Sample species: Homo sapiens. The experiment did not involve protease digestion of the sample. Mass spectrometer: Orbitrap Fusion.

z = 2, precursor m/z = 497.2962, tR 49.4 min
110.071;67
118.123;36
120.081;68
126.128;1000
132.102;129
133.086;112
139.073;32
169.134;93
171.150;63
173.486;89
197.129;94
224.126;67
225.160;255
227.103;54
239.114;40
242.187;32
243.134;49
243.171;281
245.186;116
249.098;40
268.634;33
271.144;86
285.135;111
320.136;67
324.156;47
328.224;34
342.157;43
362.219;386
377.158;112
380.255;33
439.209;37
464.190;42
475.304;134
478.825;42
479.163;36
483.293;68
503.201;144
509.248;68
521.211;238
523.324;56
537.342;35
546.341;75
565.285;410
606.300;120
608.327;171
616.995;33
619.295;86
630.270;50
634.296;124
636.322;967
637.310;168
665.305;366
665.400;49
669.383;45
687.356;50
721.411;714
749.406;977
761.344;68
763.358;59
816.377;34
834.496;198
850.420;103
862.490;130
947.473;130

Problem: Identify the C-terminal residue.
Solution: Leucine or isoleucine [L/I].

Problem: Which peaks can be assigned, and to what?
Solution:
* 132.102 = y1 +L
* 245.186 = y2 +L
* 565.285 = b5
* 636.322 = b6 +A
* 749.406 = b7 +L
* 862.490 = b8 +L
* 619.295 = b6-NH3
* 608.327 = a6
* 721.411 = a7
* 834.496 = a8
* 110.071 = Imm-H

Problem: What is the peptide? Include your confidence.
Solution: RHAAEALLL - firm, 99%
Probable co-eluting peptide: FHGPPEPVL, 2+, precursor 496.76. Ions: b2 285.135, y3 328.224, b3 342.157, b4 439.209, b6 665.305